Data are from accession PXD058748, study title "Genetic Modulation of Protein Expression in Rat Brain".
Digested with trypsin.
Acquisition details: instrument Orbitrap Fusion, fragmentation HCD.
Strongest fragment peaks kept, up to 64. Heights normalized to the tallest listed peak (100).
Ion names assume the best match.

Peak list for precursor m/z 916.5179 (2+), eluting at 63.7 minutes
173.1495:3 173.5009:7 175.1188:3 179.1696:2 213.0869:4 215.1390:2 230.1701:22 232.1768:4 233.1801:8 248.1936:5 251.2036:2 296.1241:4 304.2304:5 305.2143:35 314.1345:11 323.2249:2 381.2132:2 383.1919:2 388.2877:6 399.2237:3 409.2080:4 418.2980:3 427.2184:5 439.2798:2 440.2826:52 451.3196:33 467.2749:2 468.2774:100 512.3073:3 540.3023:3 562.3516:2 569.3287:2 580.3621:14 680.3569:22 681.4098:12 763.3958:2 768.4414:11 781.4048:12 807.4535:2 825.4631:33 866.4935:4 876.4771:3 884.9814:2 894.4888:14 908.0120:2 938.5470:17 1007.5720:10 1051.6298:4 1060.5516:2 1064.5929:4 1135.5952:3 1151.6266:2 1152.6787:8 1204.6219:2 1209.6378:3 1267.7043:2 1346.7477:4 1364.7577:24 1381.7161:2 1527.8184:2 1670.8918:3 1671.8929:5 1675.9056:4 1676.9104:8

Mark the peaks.
  451.3196 y1
  580.3621 y2
  681.4098 y3
  768.4414 y4
  825.4631 y5
  938.5470 y6
  1051.6298 y7
  1152.6787 y8
  1267.7043 y9
  1364.7577 y10
  468.2774 b1
  680.3569 b3
  781.4048 b4
  894.4888 b5
  1007.5720 b6
  1064.5929 b7
  1151.6266 b8
  1381.7161 b10
  562.3516 y2-H2O
  807.4535 y5-H2O
  1346.7477 y10-H2O
  763.3958 b4-H2O
  876.4771 b5-H2O
  440.2826 a1
  866.4935 a5
  908.0120 precursor-NH3++
  213.0869 PD internal
  215.1390 TL internal
  296.1241 PDT-H2O internal
  314.1345 PDT internal
  427.2184 PDTL internal
  540.3023 PDTLL internal
  305.2143 intact tag

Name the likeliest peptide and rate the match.
(tmtpro)-YPDTLLGSTEK(tmtpro)
How sure: 99%
Could also be: none close